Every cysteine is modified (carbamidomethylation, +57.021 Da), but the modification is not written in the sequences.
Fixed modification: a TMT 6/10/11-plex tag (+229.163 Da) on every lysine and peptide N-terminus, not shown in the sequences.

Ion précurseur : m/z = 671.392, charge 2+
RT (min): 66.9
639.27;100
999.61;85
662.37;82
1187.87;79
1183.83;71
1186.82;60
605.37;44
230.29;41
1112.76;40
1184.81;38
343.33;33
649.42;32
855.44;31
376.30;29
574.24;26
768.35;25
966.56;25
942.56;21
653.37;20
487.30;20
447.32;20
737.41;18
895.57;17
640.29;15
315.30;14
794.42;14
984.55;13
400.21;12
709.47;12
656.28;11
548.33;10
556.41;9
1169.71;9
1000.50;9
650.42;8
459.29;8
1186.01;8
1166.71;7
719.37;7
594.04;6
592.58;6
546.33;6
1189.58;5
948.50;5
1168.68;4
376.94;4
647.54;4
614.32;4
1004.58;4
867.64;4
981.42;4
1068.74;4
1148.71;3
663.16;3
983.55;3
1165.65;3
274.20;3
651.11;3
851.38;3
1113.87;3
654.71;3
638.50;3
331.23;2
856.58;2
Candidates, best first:
* LGSSYGTAK (0.99)
PTMs: only the fixed ones; Calculated monoisotopic mass: 1340.7706 Da; Matched intensity: 47%
Fragment matches:
639.27;100 (none)
999.61;85 (y8)
662.37;82 (p-H2O 2+)
1187.87;79 (none)
1183.83;71 (none)
1186.82;60 (none)
605.37;44 (y4)
230.29;41 (none)
1112.76;40 (none)
1184.81;38 (none)
343.33;33 (b1)
649.42;32 (none)
855.44;31 (y6)
376.30;29 (y1)
574.24;26 (b4)
768.35;25 (y5)
966.56;25 (b8)
942.56;21 (y7)
653.37;20 (none)
487.30;20 (b3)
447.32;20 (y2)
737.41;18 (b5)
895.57;17 (b7)
640.29;15 (none)
315.30;14 (a1)
794.42;14 (b6)
984.55;13 (none)
400.21;12 (b2)
709.47;12 (none)
656.28;11 (none)
548.33;10 (y3)
556.41;9 (b4-H2O)
1169.71;9 (none)
1000.50;9 (y8 M+1)
650.42;8 (none)
459.29;8 (a3)
1186.01;8 (none)
1166.71;7 (none)
719.37;7 (b5-H2O)
594.04;6 (none)
592.58;6 (none)
546.33;6 (a4)
1189.58;5 (none)
948.50;5 (b8-H2O)
1168.68;4 (none)
376.94;4 (none)
647.54;4 (none)
614.32;4 (none)
1004.58;4 (none)
867.64;4 (none)
981.42;4 (none)
1068.74;4 (none)
1148.71;3 (none)
663.16;3 (none)
983.55;3 (none)
1165.65;3 (none)
274.20;3 (none)
651.11;3 (none)
851.38;3 (none)
1113.87;3 (none)
654.71;3 (none)
638.50;3 (none)
331.23;2 (none)
856.58;2 (y6 M+1)

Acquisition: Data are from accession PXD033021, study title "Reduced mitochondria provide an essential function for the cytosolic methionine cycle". Sample source (organism): Paratrimastix pyriformis. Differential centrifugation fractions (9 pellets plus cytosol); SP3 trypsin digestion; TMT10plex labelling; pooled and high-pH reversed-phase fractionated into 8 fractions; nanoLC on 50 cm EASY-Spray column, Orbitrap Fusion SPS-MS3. The sample: material: cells; tmt channels: differential centrifugation subcellular fractions (LOPIT). The proteins were cleaved with trypsin. Measured on Orbitrap Fusion (CID). Fragments were measured at unit resolution, so match them within 0.5 m/z.